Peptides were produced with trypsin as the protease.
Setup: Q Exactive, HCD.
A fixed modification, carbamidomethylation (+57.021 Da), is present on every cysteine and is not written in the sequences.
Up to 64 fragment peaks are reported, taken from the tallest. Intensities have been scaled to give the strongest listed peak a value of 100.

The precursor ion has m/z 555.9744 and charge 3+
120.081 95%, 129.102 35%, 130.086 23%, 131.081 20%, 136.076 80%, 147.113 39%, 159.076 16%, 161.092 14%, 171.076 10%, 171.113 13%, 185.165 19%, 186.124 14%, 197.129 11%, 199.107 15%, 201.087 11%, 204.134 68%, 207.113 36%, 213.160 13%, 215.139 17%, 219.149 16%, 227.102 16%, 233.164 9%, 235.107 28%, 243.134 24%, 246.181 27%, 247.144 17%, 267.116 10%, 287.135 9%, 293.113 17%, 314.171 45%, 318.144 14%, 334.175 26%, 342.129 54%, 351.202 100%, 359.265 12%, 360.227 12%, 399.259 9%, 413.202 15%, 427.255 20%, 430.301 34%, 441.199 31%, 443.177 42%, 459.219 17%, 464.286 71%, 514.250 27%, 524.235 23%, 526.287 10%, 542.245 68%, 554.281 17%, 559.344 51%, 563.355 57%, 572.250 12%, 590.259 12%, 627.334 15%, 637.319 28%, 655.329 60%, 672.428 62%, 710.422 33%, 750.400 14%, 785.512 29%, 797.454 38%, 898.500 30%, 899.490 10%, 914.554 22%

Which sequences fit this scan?
TPEDVLLTSFVLFGK
Est. probability: 99%

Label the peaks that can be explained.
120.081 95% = Imm-F, 129.102 35% = y1-H2O, 130.086 23% = y1-NH3, 131.081 20% = unassigned, 136.076 80% = unassigned, 147.113 39% = y1, 159.076 16% = unassigned, 161.092 14% = unassigned, 171.076 10% = unassigned, 171.113 13% = a2, 185.165 19% = internal-VL-CO, 186.124 14% = y2-H2O, 197.129 11% = internal-LT-H2O, 199.107 15% = b2, 201.087 11% = unassigned, 204.134 68% = y2, 207.113 36% = internal-SF-CO, 213.160 13% = internal-VL, 215.139 17% = internal-LT, 219.149 16% = internal-FV-CO, 227.102 16% = internal-PE, 233.164 9% = unassigned, 235.107 28% = internal-SF, 243.134 24% = unassigned, 246.181 27% = unassigned, 247.144 17% = internal-FV, 267.116 10% = unassigned, 287.135 9% = unassigned, 293.113 17% = unassigned, 314.171 45% = unassigned, 318.144 14% = unassigned, 334.175 26% = y3-NH3, 342.129 54% = internal-PED, 351.202 100% = y3, 359.265 12% = unassigned, 360.227 12% = internal-FVL, 399.259 9% = unassigned, 413.202 15% = unassigned, 427.255 20% = unassigned, 430.301 34% = unassigned, 441.199 31% = internal-PEDV, 443.177 42% = b4, 459.219 17% = unassigned, 464.286 71% = y4, 514.250 27% = a5, 524.235 23% = b5-H2O, 526.287 10% = unassigned, 542.245 68% = b5, 554.281 17% = internal-PEDVL, 559.344 51% = unassigned, 563.355 57% = y5, 572.250 12% = unassigned, 590.259 12% = unassigned, 627.334 15% = a6, 637.319 28% = b6-H2O, 655.329 60% = b6, 672.428 62% = unassigned, 710.422 33% = y6, 750.400 14% = b7-H2O, 785.512 29% = unassigned, 797.454 38% = y7, 898.500 30% = y8, 899.490 10% = unassigned, 914.554 22% = unassigned
Likely co-fragmented peptide: SAQTAMYEILEALVK (3+), giving b2 159.076, y2 246.181, b3 287.135, y3 359.265, y4 430.301, b5 459.219, y5 559.344, b6 590.259, y6 672.428, y7 785.512, y8 914.554